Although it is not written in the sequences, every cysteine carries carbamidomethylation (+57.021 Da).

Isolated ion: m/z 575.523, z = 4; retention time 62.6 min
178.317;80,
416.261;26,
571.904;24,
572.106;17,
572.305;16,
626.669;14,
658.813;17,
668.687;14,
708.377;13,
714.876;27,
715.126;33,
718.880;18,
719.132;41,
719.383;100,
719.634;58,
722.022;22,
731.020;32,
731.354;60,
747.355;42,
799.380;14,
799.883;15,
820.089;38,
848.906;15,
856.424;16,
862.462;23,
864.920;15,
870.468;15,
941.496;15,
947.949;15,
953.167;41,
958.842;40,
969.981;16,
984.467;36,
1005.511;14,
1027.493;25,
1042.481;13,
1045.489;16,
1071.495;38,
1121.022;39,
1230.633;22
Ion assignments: z8 at 984.467, z13²⁺ at 799.380, z16²⁺ at 969.981, z17²⁺ at 1027.493, c9 at 1045.489, c11²⁺ at 658.813, c18²⁺ at 1071.495, z13²⁺ 13C at 799.883
Top candidate: NDDLDLRADRDELHDYAPR - 90%
Modifications: none
Elemental formula: C95H147N31O36
Calculated monoisotopic mass: 2298.0625 Da
Bonds covered: 6 of 18
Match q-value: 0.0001
Precursor neutral mass: 2298.063 Da
Order not fixed by the main ion series: N1-D2, L4-L6, R7-D9, R10-D11, E12-P18

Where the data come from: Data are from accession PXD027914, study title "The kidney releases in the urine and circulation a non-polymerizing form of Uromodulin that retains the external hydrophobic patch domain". The sample: organism: Homo sapiens; method: Orbitrap Fusion Lumos, trypsin digest, EThcD. Proteins were subjected to digestion with trypsin. The method of fragmentation was EThcD.